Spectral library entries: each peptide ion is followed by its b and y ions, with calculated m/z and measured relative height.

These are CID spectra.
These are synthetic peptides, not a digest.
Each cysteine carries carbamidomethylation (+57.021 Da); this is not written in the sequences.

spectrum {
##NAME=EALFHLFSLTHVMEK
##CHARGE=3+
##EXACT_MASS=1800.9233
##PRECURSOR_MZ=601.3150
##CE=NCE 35
m/z|Rel. Int.|assignment
322.165|0.182|y5^2
372.689|0.273|y6^2
407.196|0.182|y3
429.231|0.182|y7^2
472.747|0.273|y8^2
506.264|0.364|y4
546.281|0.455|y9^2
580.311|0.545|b10^2
602.823|0.182|y10^2
643.323|0.364|y5
671.353|1.000|y11^2
744.371|0.727|y6
801.429|0.636|y13^2
828.416|0.364|b14^2
836.948|0.091|y14^2
}

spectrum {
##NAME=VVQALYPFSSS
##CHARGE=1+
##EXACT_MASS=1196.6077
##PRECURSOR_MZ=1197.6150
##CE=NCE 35
m/z|Rel. Int.|assignment
398.240|0.020|b4
511.324|0.100|b5
524.235|0.440|y5
674.387|1.000|b6
687.298|0.410|y6
771.440|0.030|b7
800.383|0.080|y7
871.420|0.050|y8
918.508|0.150|b8
999.478|0.150|y9
1005.540|0.340|b9
1092.572|0.680|b10
1098.547|0.010|y10
}

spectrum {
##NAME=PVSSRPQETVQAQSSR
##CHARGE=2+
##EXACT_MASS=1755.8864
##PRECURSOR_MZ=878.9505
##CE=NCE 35
m/z|Rel. Int.|assignment
284.160|0.012|b3
349.183|0.062|y3
438.730|0.025|y8^2
441.227|0.025|b8^2
477.242|0.123|y4
491.751|0.086|b9^2
503.252|0.012|y9^2
527.294|0.271|b5
548.279|0.074|y5
567.281|0.025|y10^2
605.315|0.074|b11^2
640.833|0.049|b12^2
676.337|0.148|y6
693.858|0.086|y12^2
704.863|0.025|b13^2
737.374|0.062|y13^2
748.379|0.012|b14^2
752.405|0.173|b7
775.406|0.111|y7
791.895|0.025|b15^2
830.424|0.198|y15^2
876.453|0.025|y8
982.495|0.123|b9
1005.496|0.148|y9
1081.564|0.185|b10
1133.555|0.037|y10
1209.622|0.235|b11
1230.607|1.000|y11
1280.659|0.074|b12
1386.708|0.025|y12
1408.718|0.062|b13
1495.750|0.037|b14
1582.782|0.025|b15
}

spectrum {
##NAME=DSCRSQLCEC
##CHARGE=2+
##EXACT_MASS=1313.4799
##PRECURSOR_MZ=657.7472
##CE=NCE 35
m/z|Rel. Int.|assignment
308.091|0.130|y2
468.122|0.580|y3
504.205|0.040|b8^2
519.198|0.120|b4
556.718|0.110|y8^2
568.727|0.230|b9^2
581.206|0.280|y4
600.234|0.090|y9^2
606.230|0.090|b5
709.264|0.040|y5
734.289|0.360|b6
796.296|0.100|y6
847.373|1.000|b7
952.398|0.040|y7
1007.403|0.510|b8
1112.428|0.010|y8
1136.446|0.450|b9
}

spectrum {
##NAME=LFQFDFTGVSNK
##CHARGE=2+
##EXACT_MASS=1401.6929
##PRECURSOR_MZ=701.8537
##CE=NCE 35
m/z|Rel. Int.|assignment
261.160|0.250|b2
348.188|0.568|y3
389.218|0.295|b3
447.256|0.114|y4
504.278|0.500|y5
507.748|0.045|y9^2
536.287|0.227|b4
605.325|0.432|y6
645.312|0.477|y11^2
651.314|0.364|b5
752.394|0.477|y7
798.382|0.227|b6
867.421|0.682|y8
899.430|0.227|b7
956.451|0.091|b8
1014.489|1.000|y9
1055.520|0.364|b9
1142.552|0.932|b10
1256.595|0.091|b11
1289.616|0.023|y11
}

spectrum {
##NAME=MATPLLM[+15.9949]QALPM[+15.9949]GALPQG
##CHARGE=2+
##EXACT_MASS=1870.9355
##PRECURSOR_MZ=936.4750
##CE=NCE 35
m/z|Rel. Int.|assignment
301.151|0.130|y3
414.235|0.040|y4
627.353|0.020|b6
774.389|0.070|b7
786.381|1.000|y8
899.466|0.200|y9
902.447|0.030|b8
970.503|0.010|y10
973.485|0.090|b9
1086.569|0.780|b10
1098.561|0.070|y11
1245.597|0.020|y12
1358.681|0.020|y13
1458.715|0.070|b14
1568.818|0.010|y15
1571.799|0.300|b15
}

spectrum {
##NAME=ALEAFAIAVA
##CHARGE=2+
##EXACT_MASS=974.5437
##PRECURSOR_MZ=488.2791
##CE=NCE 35
m/z|Rel. Int.|assignment
189.123|0.020|y2
260.160|0.060|y3
314.171|0.010|b3
373.245|0.080|y4
385.208|0.020|b4
444.282|1.000|y5
532.277|0.530|b5
591.350|0.020|y6
603.314|0.110|b6
716.398|0.160|b7
787.435|0.080|b8
886.503|0.080|b9
}